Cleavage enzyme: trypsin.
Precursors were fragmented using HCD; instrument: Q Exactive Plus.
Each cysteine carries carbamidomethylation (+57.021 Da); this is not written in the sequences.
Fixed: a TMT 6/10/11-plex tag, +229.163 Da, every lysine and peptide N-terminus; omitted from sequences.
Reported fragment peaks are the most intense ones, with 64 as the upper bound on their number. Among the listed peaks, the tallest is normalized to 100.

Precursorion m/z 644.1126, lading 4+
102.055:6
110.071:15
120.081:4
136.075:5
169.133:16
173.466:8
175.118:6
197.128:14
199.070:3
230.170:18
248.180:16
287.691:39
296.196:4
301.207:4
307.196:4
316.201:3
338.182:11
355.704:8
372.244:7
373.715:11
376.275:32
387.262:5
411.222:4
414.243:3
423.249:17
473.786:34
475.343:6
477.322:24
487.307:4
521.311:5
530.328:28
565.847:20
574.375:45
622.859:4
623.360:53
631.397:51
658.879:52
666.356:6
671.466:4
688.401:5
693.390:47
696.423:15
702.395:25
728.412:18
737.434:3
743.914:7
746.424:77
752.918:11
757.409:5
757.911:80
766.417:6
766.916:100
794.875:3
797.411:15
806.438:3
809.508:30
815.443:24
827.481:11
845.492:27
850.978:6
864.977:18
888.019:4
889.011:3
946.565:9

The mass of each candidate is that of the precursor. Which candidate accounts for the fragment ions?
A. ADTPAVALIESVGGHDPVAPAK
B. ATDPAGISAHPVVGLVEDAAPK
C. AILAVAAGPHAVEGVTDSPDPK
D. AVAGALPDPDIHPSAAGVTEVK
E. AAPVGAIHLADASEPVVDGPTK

AAPVGAIHLADASEPVVDGPTK (E). The counts of b and y ions that match are 2 for A, 2 for B, 3 for C, 4 for D and 25 for E.

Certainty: 0.99
Identified fragments: immonium E at 102.055, immonium H at 110.071, internal PV-CO at 169.133, internal PV at 197.128, whole tag at 230.170, y(3)^2+ at 287.691, internal PVV at 296.196, b(1) at 301.207, y(4)-H2O^2+ at 307.196, y(4)^2+ at 316.201, b(2) at 372.244, y(5)^2+ at 373.715, y(1) at 376.275, internal PVVD at 411.222, y(6)-H2O^2+ at 414.243, y(6)^2+ at 423.249, b(8)^2+ at 473.786, y(2) at 477.322, y(8)^2+ at 521.311, b(9)^2+ at 530.328, b(10)^2+ at 565.847, y(3) at 574.375, b(11)^2+ at 623.360, y(4) at 631.397, b(12)^2+ at 658.879, b(13)-H2O^2+ at 693.390, b(6) at 696.423, b(13)^2+ at 702.395, y(5)-H2O at 728.412, y(5) at 746.424, b(14)^2+ at 766.916, b(15)-H2O^2+ at 806.438, b(7) at 809.508, b(15)^2+ at 815.443, y(6)-H2O at 827.481, y(6) at 845.492, b(16)^2+ at 864.977, b(8) at 946.565